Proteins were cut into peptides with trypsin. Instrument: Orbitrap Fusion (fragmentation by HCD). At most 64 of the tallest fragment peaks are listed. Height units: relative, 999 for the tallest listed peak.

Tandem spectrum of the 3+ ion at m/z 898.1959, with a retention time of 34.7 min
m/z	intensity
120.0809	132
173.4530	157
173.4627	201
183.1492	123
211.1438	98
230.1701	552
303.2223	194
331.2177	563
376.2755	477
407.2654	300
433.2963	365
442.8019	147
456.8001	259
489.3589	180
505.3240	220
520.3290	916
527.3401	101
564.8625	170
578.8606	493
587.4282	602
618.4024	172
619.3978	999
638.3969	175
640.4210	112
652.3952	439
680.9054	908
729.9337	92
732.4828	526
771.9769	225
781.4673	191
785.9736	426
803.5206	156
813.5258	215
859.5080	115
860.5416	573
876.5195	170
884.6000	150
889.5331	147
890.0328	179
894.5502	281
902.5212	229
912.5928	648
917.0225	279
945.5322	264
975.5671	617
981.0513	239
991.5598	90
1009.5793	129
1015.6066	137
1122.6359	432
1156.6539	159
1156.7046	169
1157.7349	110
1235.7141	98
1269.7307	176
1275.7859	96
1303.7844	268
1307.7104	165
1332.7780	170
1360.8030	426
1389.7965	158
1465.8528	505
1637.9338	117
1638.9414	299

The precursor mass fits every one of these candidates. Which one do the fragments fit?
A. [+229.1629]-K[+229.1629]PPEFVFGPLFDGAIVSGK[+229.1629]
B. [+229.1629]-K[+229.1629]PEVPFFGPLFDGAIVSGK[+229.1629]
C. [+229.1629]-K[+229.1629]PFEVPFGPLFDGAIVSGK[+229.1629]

Answer: B
b and y ions with a match: 24 for A, 29 for B and 24 for C.

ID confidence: very high, 99%
Annotation: 619.3978 [y4]; 520.3290 [y3]; 680.9054 [b8^2]; 912.5928 [b4]; 975.5671 [y8]; 587.4282 [b1]; 860.5416 [y7]; 230.1701 [cleaved tag]; 732.4828 [y5]; 578.8606 [b6^2]; 376.2755 [y1]; 652.3952 [b7^2]; 1122.6359 [y9]; 1360.8030 [b8]; 785.9736 [b10^2]; 433.2963 [y2]; 407.2654 [b3^2]; 917.0225 [b12^2]; 1303.7844 [b7]; 945.5322 [b13^2]; 456.8001 [b4^2]; 981.0513 [b14^2]; 505.3240 [b5^2]; 813.5258 [b3]; 1332.7780 [y11]; 1156.7046 [b6]; 1389.7965 [y12]; 803.5206 [y6]; 884.6000 [a4]; 120.0809 [F immonium]; 183.1492 [internal-PL-CO]; 859.5080 [b11^2]; 211.1438 [internal-PL]; 1235.7141 [y10]; 1275.7859 [a7]